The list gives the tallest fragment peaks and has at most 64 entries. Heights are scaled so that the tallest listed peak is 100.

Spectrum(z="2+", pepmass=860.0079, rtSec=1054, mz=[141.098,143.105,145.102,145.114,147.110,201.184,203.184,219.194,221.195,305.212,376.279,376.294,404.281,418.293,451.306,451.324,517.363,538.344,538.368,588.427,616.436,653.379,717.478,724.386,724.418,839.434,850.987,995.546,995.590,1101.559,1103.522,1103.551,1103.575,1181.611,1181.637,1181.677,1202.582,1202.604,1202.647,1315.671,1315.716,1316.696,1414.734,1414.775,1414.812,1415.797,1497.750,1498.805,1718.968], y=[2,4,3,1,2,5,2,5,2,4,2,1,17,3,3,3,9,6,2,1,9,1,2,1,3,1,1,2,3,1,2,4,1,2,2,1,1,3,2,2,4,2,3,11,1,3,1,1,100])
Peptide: (itraq8)-LSIGYTEAEK(itraq8) [favoured]
Fragment assignments:
m/z 305.21: intact tag
m/z 418.29: b1+
m/z 451.32: y1+
m/z 850.99: prec-H2O++
m/z 1101.56: y7+
m/z 1718.97: prec+

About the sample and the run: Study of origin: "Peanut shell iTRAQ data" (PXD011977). In terms of species, the sample is from Arachis hypogaea. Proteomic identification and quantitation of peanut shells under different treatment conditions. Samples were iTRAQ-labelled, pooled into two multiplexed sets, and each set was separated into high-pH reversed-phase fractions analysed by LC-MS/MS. Experimental condition: run type: fraction series; material: shell; extract: high-pH reversed-phase peptide fraction; itraq channels: mixed treatment conditions. The proteins had been digested by trypsin. Note that the instrument was TripleTOF 5600.